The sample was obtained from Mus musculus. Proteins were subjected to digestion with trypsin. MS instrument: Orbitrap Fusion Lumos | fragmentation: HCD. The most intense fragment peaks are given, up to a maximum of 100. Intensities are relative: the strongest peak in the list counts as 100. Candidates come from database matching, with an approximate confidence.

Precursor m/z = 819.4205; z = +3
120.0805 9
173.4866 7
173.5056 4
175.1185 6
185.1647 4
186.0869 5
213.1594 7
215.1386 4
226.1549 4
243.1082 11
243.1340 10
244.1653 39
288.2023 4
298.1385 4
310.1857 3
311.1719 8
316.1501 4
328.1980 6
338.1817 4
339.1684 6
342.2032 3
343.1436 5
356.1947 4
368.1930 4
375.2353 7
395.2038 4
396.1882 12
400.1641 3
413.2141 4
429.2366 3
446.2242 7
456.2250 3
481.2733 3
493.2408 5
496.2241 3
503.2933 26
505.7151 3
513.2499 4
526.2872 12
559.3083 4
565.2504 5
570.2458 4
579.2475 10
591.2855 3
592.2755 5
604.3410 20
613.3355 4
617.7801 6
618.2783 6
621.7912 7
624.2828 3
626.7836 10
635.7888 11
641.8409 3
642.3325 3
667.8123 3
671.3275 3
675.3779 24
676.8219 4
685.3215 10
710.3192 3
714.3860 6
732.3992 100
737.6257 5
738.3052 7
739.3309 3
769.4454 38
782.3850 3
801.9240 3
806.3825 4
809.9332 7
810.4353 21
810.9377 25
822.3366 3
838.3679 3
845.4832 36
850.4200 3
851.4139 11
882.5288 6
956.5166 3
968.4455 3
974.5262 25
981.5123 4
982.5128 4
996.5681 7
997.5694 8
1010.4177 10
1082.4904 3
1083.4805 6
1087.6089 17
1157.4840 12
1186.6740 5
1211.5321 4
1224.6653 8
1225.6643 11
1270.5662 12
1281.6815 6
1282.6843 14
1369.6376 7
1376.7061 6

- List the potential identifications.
  #1 STPHGTEQGDFLVLELGATGASLR (0.99)

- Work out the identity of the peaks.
  120.0805: Imm-F
175.1185: y1
185.1647: int(LV-CO)
186.0869: int(QG)
213.1594: int(LV)
215.1386: int(LE-CO)
243.1340: int(LE)
288.2023: y2
342.2032: int(VLE)
375.2353: y3
503.2933: y5
505.7151: b10^2
570.2458: b11-H2O^2
579.2475: b11^2
604.3410: y6
626.7836: b12-H2O^2
635.7888: b12^2
675.3779: y7
685.3215: b13^2
714.3860: y8-H2O
732.3992: y8
806.3825: b15^2
838.3679: b8
845.4832: y9
956.5166: y10-H2O
974.5262: y10
1010.4177: b10
1087.6089: y11
1157.4840: b11
1186.6740: y12
1270.5662: b12
1369.6376: b13
Probable second peptide in the scan: DSLLQDGEFTMDLR [z=2] - b3 316.1501, b4 429.2366, y6 782.3850, y8 968.4455, y9 1083.4805, y10 1211.5321